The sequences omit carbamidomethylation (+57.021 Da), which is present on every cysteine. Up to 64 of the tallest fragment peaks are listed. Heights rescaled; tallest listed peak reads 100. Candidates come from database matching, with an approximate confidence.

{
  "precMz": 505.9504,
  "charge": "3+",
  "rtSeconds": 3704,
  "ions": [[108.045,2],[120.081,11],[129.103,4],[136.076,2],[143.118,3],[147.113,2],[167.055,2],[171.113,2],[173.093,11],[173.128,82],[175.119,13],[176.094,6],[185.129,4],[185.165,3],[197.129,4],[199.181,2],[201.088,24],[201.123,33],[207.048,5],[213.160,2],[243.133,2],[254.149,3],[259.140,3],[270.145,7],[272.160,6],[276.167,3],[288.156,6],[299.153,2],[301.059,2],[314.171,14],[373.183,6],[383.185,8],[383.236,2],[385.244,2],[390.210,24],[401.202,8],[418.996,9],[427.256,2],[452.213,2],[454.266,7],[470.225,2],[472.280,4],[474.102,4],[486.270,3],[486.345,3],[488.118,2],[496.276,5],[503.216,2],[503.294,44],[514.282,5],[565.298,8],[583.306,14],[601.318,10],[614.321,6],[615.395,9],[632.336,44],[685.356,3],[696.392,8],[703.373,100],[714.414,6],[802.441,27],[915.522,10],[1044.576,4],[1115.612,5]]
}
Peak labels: {"y1 +R": 175.119, "y2 +T": 276.167, "y3 +N": 390.210, "y4 +L": 503.294, "y5 +E": 632.336, "y6 +A": 703.373, "y7 +V": 802.441, "y8 +L": 915.522, "y9 +E": 1044.576, "y10 +A": 1115.612, "b2 +SL": 201.123, "b3 +S": 288.156, "b5 +LA": 472.280, "b6 +E": 601.318, "y2-NH3": 259.140, "y3-NH3": 373.183, "y4-NH3": 486.270, "y5-H2O": 614.321, "y6-H2O": 685.356, "b3-H2O": 270.145, "b5-H2O": 454.266, "b6-H2O": 583.306, "b7-H2O": 696.392, "a2": 173.128, "VA-CO internal": 143.118, "VA internal": 171.113, "AE-CO internal": 173.093, "LA internal": 185.129, "LV-CO internal": 185.165, "AE internal": 201.088, "LV internal": 213.160, "EL internal": 243.133, "SLA-H2O internal": 254.149, "SLA internal": 272.160, "LAE internal": 314.171, "LSLA internal": 385.244, "SLAE internal": 401.202, "LAEL internal": 427.256}
Matches: {"SLSLAELVAELNTR": 0.99}
Mods: none
Error: -0.7 ppm
Backbone bonds with an ion: 12 of 13
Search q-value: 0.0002
Taxon: Frankia alni
Observed mass: 1514.829 Da

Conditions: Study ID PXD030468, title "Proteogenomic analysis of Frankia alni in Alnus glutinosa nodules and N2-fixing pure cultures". Source species: Frankia alni. Sample details: strain: ACN14a. Digestion: trypsin. MS used: Q Exactive HF.